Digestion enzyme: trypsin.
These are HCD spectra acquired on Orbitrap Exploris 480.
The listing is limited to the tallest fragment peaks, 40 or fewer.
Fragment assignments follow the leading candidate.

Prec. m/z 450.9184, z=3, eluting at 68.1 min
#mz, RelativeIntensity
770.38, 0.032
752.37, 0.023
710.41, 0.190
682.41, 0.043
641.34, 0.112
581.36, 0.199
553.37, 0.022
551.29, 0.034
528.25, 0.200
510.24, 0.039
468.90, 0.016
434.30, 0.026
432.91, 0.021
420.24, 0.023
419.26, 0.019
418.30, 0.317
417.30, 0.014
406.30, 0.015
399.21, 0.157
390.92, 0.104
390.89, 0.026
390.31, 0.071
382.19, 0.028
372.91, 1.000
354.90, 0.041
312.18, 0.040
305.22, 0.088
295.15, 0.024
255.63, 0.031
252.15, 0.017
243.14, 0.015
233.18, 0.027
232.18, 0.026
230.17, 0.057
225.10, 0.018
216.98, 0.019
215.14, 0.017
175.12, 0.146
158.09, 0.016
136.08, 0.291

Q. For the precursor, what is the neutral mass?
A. 1349.733 Da, obtained as 3 × (m/z − 1.00728).

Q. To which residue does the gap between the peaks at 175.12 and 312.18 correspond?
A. gap=137.06; residue=histidine (H); residue mass=137.06

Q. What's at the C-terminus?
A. R = arginine.

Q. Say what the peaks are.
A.
175.12 y1
312.18 y2
399.21 y3
528.25 y4
641.34 y5
770.38 y6
418.30 b1
581.36 b2
710.41 b3
158.09 y1-17
295.15 y2-17
382.19 y3-17
510.24 y4-18
255.63 y4-18^2+
752.37 y6-18
390.31 a1
553.37 a2
682.41 a3
215.14 int(EL-28)
225.10 int(SH)
243.14 int(EL)
136.08 imm(Y)
305.22 whole tag

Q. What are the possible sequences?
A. {"(+304.21)-LYELESHR": 0.99}

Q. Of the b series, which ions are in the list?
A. b1, b2 and b3.

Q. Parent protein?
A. Intraflagellar transport protein 74 homolog (Ift74, Q8BKE9), residues 281 to 288.

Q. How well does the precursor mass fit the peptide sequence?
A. The deviation from the calculated m/z of 450.9161 is +5.1 ppm.